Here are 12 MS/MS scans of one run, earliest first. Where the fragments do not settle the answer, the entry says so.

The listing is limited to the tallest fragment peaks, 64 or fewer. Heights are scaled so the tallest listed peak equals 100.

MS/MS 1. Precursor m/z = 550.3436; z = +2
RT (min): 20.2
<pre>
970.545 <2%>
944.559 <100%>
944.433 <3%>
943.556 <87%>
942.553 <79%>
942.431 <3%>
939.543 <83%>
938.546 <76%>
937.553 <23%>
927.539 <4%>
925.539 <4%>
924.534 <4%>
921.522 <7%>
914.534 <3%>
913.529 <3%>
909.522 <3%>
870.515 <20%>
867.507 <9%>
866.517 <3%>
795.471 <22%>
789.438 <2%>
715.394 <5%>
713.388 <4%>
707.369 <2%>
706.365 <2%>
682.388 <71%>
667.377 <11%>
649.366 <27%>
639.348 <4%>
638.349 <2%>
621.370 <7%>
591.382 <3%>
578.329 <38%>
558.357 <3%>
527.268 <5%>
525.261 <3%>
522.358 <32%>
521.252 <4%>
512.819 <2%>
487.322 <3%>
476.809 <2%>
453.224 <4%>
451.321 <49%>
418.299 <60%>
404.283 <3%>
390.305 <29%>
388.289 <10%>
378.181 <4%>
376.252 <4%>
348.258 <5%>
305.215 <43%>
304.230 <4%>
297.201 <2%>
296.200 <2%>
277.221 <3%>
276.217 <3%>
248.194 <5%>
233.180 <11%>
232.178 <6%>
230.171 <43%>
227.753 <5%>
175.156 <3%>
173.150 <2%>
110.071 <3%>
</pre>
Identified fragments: none made
Shortlist: not identified

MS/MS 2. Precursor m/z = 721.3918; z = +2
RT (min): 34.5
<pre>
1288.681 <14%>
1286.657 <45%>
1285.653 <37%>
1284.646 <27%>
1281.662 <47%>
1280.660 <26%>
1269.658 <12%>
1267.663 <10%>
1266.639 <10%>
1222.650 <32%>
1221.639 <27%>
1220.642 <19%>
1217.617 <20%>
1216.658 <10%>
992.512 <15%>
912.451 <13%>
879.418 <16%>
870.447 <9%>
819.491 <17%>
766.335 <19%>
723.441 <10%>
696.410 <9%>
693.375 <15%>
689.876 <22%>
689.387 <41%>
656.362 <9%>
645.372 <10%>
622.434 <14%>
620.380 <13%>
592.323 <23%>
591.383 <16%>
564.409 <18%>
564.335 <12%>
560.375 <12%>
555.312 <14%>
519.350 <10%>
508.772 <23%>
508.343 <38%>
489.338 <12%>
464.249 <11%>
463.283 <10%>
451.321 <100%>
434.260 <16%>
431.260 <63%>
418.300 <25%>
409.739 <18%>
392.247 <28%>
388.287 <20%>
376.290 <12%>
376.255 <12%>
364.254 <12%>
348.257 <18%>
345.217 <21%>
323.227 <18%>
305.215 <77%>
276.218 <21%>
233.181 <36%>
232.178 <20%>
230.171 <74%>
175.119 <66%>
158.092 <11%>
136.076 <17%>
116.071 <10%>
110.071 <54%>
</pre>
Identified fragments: none made
Shortlist: none found

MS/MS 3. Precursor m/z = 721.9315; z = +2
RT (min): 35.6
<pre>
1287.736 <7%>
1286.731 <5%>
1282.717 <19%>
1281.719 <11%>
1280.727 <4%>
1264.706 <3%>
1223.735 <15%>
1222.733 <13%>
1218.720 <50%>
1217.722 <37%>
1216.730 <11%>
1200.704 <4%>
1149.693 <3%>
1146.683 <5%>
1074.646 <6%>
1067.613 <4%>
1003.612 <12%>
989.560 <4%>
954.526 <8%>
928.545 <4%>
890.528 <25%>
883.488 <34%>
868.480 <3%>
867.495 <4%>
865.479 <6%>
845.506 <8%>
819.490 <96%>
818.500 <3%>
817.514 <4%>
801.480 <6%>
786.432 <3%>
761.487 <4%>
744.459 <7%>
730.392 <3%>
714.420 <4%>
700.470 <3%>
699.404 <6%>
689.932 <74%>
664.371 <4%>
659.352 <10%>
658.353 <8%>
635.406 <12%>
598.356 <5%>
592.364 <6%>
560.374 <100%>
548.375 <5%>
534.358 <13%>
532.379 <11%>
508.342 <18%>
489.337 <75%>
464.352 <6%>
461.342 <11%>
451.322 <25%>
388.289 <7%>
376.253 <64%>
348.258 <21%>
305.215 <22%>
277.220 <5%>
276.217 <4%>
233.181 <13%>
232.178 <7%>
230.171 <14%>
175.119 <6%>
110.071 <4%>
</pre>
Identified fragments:
| m/z | ion |
|---|---|
| 451.322 | y1 |
| 598.356 | y2 |
| 954.526 | y5 |
| 1067.613 | y6 |
| 376.253 | b1 |
| 489.337 | b2 |
| 845.506 | b5 |
| 534.358 | y2-CH4SO |
| 890.528 | y5-CH4SO |
| 1003.612 | y6-CH4SO |
| 928.545 | b6-CH4SO |
| 348.258 | a1 |
| 461.342 | a2 |
| 817.514 | a5 |
| 689.932 | precursor-CH4SO++ |
| 305.215 | intact tag |
Shortlist:
1) [TMTpro]-ALNLEM[Oxidation]K[TMTpro]	outside chance, 30%

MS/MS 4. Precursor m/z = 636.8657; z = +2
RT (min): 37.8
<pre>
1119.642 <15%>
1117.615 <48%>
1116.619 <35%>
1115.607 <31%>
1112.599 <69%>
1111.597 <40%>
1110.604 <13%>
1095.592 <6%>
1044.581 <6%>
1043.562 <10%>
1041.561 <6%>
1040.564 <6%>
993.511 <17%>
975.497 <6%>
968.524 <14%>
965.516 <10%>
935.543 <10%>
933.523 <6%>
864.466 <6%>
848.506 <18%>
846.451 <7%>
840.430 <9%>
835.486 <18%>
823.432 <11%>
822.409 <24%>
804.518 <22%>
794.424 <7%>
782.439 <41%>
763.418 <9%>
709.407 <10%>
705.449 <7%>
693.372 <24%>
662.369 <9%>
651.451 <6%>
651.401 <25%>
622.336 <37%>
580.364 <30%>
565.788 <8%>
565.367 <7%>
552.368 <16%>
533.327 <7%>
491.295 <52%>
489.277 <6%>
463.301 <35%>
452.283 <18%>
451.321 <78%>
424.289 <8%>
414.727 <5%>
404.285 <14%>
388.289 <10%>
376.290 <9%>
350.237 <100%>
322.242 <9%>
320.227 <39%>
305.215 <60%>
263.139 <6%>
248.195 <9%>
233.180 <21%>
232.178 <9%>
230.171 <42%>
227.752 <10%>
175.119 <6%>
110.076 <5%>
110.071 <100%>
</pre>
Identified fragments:
| m/z | ion |
|---|---|
| 451.321 | y1 |
| 580.364 | y2 |
| 651.401 | y3 |
| 622.336 | b4 |
| 693.372 | b5 |
| 822.409 | b6 |
| 794.424 | a6 |
| 305.215 | intact tag |
Shortlist:
1) [Acetyl]-LFRYAEK[TMTpro]	uncertain, 50%

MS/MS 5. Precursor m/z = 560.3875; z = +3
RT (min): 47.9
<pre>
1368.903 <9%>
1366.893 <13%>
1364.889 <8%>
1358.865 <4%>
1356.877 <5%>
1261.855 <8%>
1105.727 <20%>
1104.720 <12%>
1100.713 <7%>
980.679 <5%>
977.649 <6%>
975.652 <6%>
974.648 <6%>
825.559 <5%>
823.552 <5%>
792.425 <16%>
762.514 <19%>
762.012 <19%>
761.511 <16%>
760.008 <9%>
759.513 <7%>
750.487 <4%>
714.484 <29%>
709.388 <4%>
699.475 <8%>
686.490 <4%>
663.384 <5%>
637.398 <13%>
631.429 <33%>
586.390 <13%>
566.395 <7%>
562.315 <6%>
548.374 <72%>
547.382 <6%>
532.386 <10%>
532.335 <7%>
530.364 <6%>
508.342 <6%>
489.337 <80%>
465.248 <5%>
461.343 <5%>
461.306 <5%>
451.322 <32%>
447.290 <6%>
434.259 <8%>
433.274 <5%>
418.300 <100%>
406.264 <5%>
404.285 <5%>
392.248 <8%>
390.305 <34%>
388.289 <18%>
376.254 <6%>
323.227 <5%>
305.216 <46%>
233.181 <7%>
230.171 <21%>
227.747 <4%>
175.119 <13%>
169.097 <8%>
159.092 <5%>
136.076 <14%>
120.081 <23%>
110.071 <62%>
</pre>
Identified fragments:
| m/z | ion |
|---|---|
| 451.322 | y1 |
| 548.374 | y2 |
| 980.679 | y3 |
| 547.382 | y4++ |
| 1261.855 | y6 |
| 631.429 | y6++ |
| 418.300 | b1 |
| 586.390 | b3 |
| 699.475 | b4 |
| 566.395 | b5++ |
| 530.364 | y2-H2O |
| 390.305 | a1 |
| 714.484 | int(PAIK[TMTpro]) |
| 305.216 | intact tag |
Shortlist:
1) [TMTpro]-LPAIK[TMTpro]PK[TMTpro]	probable, 85%
Monoisotopic mass: 1678.1327 Da | Backbone bonds with an ion: 5 of 6 | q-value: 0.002 | Protein: Mitotic checkpoint serine/threonine-protein kinase BUB1 (BUB1, O43683)

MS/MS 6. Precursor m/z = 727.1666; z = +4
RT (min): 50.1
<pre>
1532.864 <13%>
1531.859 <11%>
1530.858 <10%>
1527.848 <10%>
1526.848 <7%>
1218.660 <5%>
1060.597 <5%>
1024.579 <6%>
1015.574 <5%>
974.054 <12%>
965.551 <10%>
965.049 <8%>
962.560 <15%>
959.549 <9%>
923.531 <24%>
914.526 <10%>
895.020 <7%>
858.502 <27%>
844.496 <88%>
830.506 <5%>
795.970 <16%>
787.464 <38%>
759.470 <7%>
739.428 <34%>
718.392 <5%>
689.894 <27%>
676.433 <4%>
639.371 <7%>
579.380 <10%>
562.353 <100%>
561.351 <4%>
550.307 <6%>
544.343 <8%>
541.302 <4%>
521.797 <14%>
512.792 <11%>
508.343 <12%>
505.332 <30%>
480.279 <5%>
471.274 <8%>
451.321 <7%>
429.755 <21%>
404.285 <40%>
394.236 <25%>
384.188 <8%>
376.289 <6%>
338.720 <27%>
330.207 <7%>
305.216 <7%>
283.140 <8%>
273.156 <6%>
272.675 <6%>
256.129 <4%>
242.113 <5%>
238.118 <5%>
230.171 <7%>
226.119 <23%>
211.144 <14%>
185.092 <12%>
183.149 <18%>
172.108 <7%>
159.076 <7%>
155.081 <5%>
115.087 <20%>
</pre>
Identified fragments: none made
Shortlist: unassigned

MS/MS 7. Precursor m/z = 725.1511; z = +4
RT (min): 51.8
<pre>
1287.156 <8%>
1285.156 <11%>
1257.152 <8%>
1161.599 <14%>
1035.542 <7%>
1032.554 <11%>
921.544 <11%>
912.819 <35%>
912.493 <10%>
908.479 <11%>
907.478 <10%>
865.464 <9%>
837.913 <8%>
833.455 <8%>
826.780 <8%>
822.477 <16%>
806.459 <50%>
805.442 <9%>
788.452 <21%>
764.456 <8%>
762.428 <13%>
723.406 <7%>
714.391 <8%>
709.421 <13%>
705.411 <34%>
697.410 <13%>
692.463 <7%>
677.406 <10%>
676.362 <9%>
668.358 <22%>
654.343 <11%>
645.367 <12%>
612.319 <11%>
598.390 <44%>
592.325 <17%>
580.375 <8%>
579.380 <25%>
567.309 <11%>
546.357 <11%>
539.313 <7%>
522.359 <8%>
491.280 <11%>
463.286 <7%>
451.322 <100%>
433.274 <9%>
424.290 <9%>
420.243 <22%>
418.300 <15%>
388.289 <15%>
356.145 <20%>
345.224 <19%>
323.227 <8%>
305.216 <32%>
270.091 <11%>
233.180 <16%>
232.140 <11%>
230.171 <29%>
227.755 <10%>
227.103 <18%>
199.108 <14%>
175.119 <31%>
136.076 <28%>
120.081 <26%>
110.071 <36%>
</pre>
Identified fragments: none made
Shortlist: no confident match

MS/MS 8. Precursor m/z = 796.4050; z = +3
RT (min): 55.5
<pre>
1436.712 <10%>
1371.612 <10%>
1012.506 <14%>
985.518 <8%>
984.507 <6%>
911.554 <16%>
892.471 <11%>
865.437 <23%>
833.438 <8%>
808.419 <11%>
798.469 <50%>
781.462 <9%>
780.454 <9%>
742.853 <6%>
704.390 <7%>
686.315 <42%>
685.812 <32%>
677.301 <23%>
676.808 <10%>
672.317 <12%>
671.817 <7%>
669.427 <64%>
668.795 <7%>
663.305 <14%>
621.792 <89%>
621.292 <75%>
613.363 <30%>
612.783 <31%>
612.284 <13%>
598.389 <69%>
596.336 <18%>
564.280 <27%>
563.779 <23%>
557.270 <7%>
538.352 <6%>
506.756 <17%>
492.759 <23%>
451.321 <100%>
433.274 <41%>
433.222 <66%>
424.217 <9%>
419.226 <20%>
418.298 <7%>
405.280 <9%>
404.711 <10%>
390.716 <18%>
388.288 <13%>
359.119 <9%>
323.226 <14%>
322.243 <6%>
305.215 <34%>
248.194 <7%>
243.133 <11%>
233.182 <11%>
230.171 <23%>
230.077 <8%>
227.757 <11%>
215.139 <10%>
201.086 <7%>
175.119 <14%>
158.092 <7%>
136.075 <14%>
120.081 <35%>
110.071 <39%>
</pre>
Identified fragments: none made
Shortlist: unassigned

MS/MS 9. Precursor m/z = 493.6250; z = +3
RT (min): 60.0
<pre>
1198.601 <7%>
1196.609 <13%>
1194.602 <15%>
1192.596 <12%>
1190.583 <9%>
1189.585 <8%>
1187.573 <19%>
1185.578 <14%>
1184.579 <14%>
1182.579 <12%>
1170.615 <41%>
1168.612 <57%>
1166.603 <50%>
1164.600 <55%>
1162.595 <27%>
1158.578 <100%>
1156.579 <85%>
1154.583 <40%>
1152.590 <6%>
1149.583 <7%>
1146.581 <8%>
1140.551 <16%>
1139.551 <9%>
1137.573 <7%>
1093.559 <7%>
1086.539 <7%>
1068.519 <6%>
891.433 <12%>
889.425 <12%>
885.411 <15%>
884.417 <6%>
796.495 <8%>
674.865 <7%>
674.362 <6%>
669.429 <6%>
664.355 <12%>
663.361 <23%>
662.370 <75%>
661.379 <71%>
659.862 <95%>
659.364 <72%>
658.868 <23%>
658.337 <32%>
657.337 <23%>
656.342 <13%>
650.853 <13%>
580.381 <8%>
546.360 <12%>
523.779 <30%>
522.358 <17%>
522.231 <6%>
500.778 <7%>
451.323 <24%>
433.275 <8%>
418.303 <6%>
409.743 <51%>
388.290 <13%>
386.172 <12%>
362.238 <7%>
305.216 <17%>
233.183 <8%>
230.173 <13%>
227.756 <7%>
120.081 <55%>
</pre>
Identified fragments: none made
Shortlist: unknown

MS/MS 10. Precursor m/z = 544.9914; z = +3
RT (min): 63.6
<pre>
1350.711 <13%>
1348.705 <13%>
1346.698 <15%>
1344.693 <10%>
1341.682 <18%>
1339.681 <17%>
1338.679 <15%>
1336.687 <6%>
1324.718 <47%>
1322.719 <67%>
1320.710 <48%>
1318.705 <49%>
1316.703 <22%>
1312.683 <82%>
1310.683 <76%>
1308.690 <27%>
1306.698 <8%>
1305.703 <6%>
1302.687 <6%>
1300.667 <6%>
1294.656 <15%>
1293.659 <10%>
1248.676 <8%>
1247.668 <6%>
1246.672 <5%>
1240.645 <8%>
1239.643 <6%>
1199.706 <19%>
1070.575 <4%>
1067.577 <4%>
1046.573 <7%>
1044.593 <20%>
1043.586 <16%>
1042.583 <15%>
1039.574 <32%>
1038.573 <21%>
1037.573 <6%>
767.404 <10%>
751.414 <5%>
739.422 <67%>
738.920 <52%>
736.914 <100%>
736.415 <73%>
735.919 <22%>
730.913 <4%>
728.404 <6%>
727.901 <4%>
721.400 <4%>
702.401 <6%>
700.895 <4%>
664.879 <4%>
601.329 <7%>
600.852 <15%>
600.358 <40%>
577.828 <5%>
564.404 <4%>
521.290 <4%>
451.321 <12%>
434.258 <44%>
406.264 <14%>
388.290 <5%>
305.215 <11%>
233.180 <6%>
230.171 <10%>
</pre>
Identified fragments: none made
Shortlist: not identified

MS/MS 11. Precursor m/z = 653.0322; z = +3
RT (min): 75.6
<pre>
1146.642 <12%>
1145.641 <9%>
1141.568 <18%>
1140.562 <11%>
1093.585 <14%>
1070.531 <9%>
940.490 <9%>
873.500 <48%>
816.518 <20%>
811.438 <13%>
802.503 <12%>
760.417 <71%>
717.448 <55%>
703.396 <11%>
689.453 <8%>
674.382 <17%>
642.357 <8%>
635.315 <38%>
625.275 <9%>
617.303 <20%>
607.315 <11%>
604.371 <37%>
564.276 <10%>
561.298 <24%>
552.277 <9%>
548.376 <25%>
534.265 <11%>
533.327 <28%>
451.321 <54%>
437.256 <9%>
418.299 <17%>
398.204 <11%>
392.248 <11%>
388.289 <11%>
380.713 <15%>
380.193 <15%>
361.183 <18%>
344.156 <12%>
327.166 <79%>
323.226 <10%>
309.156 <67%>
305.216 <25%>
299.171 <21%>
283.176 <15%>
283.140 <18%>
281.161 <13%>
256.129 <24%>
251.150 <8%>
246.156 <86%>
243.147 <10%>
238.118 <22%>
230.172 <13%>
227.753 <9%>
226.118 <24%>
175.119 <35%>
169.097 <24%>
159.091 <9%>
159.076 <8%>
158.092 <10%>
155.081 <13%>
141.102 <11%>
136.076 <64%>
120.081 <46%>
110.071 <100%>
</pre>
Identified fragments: none made
Shortlist: no reliable match

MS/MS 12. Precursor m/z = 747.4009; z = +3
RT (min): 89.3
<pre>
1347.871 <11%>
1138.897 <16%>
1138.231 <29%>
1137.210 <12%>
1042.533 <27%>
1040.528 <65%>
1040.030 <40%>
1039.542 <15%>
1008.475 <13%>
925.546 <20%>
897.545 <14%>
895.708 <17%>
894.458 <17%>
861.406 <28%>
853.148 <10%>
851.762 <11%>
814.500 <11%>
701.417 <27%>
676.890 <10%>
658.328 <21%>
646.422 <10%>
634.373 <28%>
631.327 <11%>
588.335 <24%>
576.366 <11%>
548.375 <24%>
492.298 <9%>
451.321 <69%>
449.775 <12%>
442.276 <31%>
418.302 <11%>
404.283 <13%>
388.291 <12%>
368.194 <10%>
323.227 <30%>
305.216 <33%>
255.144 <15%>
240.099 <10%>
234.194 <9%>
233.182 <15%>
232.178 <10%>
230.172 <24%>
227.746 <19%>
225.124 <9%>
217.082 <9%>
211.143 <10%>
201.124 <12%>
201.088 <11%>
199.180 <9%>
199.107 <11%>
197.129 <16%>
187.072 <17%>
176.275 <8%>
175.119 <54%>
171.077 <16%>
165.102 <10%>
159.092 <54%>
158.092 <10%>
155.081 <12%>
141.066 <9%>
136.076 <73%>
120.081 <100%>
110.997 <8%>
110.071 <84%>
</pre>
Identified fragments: none made
Shortlist: unassigned

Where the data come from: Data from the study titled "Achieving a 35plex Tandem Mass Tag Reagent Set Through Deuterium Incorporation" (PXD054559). Sample species: Homo sapiens. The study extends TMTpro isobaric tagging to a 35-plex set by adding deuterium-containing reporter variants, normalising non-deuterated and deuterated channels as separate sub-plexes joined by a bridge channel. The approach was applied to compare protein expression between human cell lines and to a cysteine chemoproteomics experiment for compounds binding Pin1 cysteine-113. Experimental condition: material: cells. The proteins had been digested by trypsin. Fragmentation | HCD.